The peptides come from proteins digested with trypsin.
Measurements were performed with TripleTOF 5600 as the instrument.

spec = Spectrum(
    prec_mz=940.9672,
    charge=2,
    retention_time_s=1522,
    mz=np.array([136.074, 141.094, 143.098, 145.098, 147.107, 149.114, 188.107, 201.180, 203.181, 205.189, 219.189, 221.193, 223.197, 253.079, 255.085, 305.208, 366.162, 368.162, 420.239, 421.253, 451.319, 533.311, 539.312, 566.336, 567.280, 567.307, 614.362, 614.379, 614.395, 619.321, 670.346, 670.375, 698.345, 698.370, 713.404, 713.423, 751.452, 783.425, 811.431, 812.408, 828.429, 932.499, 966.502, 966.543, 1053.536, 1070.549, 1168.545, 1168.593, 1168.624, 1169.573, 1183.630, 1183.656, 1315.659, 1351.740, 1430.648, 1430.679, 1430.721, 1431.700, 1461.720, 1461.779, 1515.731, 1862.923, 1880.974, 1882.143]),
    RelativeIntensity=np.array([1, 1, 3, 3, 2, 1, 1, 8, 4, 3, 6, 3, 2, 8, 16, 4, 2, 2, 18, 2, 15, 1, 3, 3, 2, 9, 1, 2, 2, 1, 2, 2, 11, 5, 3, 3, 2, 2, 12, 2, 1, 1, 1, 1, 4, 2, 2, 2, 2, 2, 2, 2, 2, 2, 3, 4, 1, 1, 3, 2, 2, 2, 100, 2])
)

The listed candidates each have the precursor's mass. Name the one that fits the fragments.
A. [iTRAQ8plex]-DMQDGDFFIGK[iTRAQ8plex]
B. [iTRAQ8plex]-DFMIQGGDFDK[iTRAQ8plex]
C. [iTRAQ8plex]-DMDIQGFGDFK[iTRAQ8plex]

B

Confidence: confident, 99%
Peaks accounted for:
b(1): 420.239
y(1): 451.319
b(4): 811.431
b(3): 698.345
b(2): 567.307
b(7): 1053.536
y(2): 566.336
y(10): 1461.720
a(2): 539.312
b(10): 1430.648
y(3): 713.404
y(8): 1183.630
y(7): 1070.549
b(8): 1168.545
a(3): 670.346
y(4): 828.429